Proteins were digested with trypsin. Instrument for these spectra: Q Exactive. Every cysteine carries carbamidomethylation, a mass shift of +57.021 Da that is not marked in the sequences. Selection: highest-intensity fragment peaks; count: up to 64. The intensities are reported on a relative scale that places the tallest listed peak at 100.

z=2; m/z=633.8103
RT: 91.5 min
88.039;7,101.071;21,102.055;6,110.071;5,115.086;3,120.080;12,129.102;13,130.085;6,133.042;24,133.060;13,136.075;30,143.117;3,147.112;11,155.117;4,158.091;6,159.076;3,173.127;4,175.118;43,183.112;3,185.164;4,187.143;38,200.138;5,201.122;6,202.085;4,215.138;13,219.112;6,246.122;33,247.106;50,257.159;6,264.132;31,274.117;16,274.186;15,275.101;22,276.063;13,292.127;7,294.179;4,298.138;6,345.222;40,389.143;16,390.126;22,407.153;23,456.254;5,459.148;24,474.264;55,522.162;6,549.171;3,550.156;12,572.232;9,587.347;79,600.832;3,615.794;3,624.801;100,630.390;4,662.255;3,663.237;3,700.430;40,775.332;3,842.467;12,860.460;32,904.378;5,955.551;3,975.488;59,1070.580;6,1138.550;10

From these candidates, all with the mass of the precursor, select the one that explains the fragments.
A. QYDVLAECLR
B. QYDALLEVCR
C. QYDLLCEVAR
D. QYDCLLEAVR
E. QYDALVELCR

Answer: D
Matches (b and y ions) = 6 for A, 6 for B, 8 for C, 12 for D and 6 for E.

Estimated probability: 99%
Assigned peaks:
175.118  y1
274.186  y2
345.222  y3
474.264  y4
587.347  y5
294.179  y5^2+
700.430  y6
860.460  y7
975.488  y8
1138.550  y9
292.127  b2
407.153  b3
158.091  y1-17
257.159  y2-17
456.254  y4-18
274.117  b2-18
275.101  b2-17
389.143  b3-18
390.126  b3-17
549.171  b4-18
550.156  b4-17
662.255  b5-18
663.237  b5-17
775.332  b6-18
904.378  b7-18
101.071  a1
264.132  a2
624.801  parent-18^2+
276.063  internal-DC
88.039  imm D
102.055  imm E
133.042  imm C(cam)
136.075  imm Y